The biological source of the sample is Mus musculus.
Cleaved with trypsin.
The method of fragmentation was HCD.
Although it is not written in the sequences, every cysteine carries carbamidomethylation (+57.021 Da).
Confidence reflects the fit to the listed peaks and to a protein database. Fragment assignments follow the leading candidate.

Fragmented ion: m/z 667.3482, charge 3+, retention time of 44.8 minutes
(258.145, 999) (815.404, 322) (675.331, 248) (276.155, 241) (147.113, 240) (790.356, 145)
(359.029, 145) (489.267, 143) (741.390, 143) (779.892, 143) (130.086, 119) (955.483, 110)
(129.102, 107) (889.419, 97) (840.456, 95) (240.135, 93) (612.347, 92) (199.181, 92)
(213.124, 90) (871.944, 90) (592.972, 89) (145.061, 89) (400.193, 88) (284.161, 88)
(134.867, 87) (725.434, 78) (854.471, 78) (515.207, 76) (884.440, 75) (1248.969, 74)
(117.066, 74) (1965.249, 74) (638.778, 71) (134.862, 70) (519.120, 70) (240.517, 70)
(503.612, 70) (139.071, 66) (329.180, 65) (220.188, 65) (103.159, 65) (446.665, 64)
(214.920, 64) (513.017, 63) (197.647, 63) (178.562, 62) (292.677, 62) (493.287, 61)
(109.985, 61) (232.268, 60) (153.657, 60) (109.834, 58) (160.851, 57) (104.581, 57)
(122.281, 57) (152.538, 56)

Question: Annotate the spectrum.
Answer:
y1 +K: 147.113
y2 +E: 276.155
y4 +NV: 489.267
y6 +GE: 675.331
y7 +N(deam): 790.356
y8 +V: 889.419
y14^2: 779.892
y15^2 +A: 815.404
y16^2 +L: 871.944
b2 +SG: 145.061
b3 +L: 258.145
y1-18: 129.102
y1-17: 130.086
b3-18: 240.135
a2: 117.066
int(AGDR): 400.193

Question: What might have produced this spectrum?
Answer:
  SGLLAGDRLVEVN(deam)GENVEK [near certain]

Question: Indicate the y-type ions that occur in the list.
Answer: y1, y2, y4, y6, y7, y8, y14, y15 and y16.

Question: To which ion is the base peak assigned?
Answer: Assignment for m/z 258.145: b3, i.e. the first 3 residues (SGL), charge 1+.

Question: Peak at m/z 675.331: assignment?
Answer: m/z 675.331: y6, the last 6 residues (GENVEK), charge 1+.

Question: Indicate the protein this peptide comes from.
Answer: Na(+)/H(+) exchange regulatory cofactor NHE-RF1 (Nherf1, P70441), residues 51 to 69; it is shared, with other genes numbering 1.